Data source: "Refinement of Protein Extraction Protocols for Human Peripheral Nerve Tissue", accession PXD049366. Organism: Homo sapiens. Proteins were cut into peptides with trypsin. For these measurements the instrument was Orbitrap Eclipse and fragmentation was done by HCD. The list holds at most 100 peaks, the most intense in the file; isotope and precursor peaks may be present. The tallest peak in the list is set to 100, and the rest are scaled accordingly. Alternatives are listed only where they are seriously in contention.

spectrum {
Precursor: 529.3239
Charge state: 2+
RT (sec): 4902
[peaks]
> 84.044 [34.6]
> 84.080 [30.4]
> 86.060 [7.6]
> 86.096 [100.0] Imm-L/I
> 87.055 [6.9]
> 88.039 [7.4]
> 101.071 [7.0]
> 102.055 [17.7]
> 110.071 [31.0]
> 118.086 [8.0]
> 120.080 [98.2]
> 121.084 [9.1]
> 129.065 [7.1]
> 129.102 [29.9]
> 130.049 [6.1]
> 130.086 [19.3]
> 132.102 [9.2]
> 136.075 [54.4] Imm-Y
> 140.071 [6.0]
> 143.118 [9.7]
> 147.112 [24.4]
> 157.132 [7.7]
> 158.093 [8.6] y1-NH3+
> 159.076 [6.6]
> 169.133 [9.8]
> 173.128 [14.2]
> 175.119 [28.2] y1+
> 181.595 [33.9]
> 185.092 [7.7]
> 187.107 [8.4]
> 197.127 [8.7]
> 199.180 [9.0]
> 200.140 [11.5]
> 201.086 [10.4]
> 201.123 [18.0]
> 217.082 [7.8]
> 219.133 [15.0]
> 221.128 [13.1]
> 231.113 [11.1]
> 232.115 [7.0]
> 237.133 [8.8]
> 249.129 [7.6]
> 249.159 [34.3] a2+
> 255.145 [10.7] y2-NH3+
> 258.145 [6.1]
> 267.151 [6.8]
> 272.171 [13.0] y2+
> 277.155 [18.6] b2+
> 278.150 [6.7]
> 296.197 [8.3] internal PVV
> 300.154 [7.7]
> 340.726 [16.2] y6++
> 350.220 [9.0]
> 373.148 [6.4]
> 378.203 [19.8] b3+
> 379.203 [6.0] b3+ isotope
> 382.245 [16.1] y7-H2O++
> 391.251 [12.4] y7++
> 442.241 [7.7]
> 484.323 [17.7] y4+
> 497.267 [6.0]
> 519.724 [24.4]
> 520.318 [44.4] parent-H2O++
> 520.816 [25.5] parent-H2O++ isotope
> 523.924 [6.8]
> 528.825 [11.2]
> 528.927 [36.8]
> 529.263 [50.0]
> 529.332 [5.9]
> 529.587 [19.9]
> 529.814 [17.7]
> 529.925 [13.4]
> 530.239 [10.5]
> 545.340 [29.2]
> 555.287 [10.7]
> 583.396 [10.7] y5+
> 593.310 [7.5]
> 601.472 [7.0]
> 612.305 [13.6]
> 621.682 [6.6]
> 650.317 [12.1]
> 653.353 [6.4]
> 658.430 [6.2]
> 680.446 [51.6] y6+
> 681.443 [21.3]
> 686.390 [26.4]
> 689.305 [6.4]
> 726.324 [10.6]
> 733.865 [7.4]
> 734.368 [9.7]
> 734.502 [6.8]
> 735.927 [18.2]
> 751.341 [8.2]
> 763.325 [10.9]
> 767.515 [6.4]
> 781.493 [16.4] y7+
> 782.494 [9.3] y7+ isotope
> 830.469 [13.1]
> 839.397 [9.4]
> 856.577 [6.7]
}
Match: LYTPVVLPR
Probability: 99%
PTMs: none
Molecular formula: C51H84N12O12
Bonds covered: 6 of 8
Protein match: Angiotensinogen (AGT, P01019)
Precursor neutral mass: 1056.633 Da
Termini: one end was not made by the enzyme